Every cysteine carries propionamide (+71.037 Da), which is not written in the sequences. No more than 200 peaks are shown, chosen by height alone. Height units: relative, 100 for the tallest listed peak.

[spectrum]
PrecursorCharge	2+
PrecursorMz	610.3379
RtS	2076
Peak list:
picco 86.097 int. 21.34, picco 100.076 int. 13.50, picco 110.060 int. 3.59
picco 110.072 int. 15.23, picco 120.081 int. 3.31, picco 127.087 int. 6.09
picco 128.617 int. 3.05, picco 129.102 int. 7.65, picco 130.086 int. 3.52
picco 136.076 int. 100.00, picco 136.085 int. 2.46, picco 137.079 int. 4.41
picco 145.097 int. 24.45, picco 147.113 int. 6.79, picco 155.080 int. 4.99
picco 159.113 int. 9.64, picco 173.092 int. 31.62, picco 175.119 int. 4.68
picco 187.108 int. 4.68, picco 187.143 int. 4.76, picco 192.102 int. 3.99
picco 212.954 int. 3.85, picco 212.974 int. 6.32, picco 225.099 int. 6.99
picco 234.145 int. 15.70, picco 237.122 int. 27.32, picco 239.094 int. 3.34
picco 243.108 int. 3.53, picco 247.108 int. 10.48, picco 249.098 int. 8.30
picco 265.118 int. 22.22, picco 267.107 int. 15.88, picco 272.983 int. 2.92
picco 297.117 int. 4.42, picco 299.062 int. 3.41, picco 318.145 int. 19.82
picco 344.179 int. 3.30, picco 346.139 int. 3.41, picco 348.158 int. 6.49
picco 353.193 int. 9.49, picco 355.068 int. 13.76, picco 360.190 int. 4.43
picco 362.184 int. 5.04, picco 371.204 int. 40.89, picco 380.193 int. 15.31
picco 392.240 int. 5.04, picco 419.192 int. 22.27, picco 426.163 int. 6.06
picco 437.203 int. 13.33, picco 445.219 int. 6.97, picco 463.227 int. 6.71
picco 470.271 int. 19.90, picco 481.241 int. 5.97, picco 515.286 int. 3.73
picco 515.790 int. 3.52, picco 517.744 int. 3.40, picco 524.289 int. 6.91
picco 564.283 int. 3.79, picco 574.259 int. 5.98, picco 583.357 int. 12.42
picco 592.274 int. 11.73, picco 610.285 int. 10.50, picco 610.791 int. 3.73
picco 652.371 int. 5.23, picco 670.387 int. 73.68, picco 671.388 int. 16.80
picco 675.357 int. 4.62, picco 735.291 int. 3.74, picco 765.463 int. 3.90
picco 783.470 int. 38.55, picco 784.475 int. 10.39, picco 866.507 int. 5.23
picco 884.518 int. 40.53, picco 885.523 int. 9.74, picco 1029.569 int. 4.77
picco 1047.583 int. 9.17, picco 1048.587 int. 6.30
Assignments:
86.097  immonium L/I
110.072  immonium H
129.102  y1-H2O
130.086  y1-NH3
136.076  immonium Y
137.079  immonium Y isotope
145.097  a2
147.113  y1
155.080  b2-H2O
173.092  b2
225.099  int(HS)
234.145  y2
237.122  int(TY-CO)
247.108  int(TY-H2O)
265.118  int(TY)
318.145  b3-H2O
353.193  y3-H2O
371.204  y3
392.240  y7 2+
419.192  b4-H2O
437.203  b4
470.271  y4
515.286  y9-H2O 2+
515.790  y9-H2O 2+ isotope
524.289  y9 2+
583.357  y5
652.371  y6-H2O
670.387  y6
671.388  y6 isotope
765.463  y7-H2O
783.470  y7
784.475  y7 isotope
866.507  y8-H2O
884.518  y8
885.523  y8 isotope
1029.569  y9-H2O
1047.583  y9
1048.587  y9 isotope
Sequences that fit:
#1 ATYTISIVHSK 99%
Modifications: none | Formula: C55H90N14O17 | Precursor mass error: +0.3 ppm | Explained intensity: 74% | Backbone bonds with an ion: 9 of 10 | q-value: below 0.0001

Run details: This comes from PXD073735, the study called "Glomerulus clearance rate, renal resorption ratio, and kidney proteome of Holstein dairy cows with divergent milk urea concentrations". Sample species: Bos taurus. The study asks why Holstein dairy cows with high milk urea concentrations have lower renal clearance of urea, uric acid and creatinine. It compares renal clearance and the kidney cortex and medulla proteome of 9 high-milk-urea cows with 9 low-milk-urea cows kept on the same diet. Sample conditions: strain: German Holstein; material: kidney cortex and medulla; medium: total mixed ration, 15% crude protein. Proteolytic enzyme: trypsin. Instrument for these spectra: Q Exactive HF.